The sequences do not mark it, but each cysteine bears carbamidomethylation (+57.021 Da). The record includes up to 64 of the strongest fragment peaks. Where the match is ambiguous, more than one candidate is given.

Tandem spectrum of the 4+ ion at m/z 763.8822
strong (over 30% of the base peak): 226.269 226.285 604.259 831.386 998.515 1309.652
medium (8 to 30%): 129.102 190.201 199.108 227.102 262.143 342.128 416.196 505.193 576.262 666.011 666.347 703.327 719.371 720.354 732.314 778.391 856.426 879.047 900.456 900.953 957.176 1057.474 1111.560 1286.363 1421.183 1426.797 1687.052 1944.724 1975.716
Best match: VPDEYVQPEPVAYKQPENLHSWLADK
Conf.: strong
Error: +0.6 ppm
Share of listed intensity explained: 57%
Bonds covered: 9 of 25
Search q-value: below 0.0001
Protein match: Eukaryotic translation initiation factor 3 subunit B (CHLRE_03g190100v5, A8IRV6)
Species: Chlamydomonas reinhardtii
Precursor neutral mass: 3051.500 Da
Residues the ladder does not order: V1-Y5, P8-E9, P10-V11, A12-Q15, P16-L19, S21-A24, D25-K26
Peak assignments: 998.515 -> y17++; 831.386 -> b7; 1309.652 -> y11; 604.259 -> b5; 703.327 -> b6; 666.347 -> y17+++ 13C; 1111.560 -> y19++; 342.128 -> int PDE; 900.953 -> y15++ 13C; 732.314 -> int PDEYVQ; 129.102 -> y1-H2O; 900.456 -> y15++; 666.011 -> y17+++; 576.262 -> a5; 856.426 -> y7; 1057.474 -> b9; 505.193 -> int PDEY; 719.371 -> y6; 262.143 -> y2

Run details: The study covers Synechocystis sp. PCC 6803 and Chlamydomonas reinhardtii. Sample conditions: extract: co-immunoprecipitation eluate, in-gel trypsin digest. Protease used: trypsin. MS2 fragmentation method: HCD.